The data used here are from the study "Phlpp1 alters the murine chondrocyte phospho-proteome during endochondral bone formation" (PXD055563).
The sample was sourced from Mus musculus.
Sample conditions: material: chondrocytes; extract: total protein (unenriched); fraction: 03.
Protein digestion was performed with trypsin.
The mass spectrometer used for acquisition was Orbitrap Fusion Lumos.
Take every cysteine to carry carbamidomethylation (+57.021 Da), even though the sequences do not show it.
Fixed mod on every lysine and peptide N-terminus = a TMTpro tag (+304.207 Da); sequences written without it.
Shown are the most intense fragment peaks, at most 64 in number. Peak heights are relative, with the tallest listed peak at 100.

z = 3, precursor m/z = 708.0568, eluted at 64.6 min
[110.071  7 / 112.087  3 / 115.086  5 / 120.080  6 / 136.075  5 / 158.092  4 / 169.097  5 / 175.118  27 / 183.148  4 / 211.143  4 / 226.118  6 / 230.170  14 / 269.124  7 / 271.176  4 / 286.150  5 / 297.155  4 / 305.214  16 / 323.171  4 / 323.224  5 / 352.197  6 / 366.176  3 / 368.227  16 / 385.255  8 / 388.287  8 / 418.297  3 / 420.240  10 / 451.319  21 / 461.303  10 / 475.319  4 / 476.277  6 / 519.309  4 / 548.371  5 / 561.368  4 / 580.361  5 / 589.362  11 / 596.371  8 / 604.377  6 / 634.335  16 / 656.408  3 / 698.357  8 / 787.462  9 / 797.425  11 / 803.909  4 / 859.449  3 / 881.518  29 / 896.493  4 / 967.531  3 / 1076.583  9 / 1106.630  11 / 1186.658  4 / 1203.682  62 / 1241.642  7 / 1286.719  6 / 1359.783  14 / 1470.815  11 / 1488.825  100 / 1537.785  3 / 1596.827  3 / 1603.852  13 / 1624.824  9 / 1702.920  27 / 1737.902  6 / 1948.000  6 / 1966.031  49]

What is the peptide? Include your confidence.
DVN[+0.9840]ERPPQPQASIPLR
Match probability: 0.99

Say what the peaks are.
m/z 112.087: immonium R-NH3
m/z 158.092: y1-NH3+
m/z 175.118: y1+
m/z 183.148: internal IP-CO
m/z 211.143: internal IP
m/z 226.118: internal PQ
m/z 271.176: y2-NH3+
m/z 286.150: internal ER
m/z 297.155: internal PQA
m/z 305.214: cleaved tag
m/z 323.171: internal PPQ
m/z 368.227: y3-NH3+
m/z 385.255: y3+
m/z 420.240: b1+
m/z 519.309: b2+
m/z 634.335: b3+
m/z 656.408: y6+
m/z 803.909: b12-H2O++
m/z 881.518: y8+
m/z 1106.630: y10+
m/z 1186.658: y11-NH3+
m/z 1203.682: y11+
m/z 1241.642: b8+
m/z 1359.783: y12+
m/z 1470.815: y13-H2O+
m/z 1488.825: y13+
m/z 1537.785: b11+
m/z 1596.827: a12+
m/z 1603.852: y14+
m/z 1624.824: b12+
m/z 1702.920: y15+
m/z 1737.902: b13+

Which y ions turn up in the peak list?
y1, y3, y6, y8, y10, y11, y12, y13, y14 and y15.

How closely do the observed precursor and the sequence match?
The mass error is -0.8 ppm, as the calculated m/z is 708.0574.

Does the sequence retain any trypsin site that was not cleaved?
No site was missed.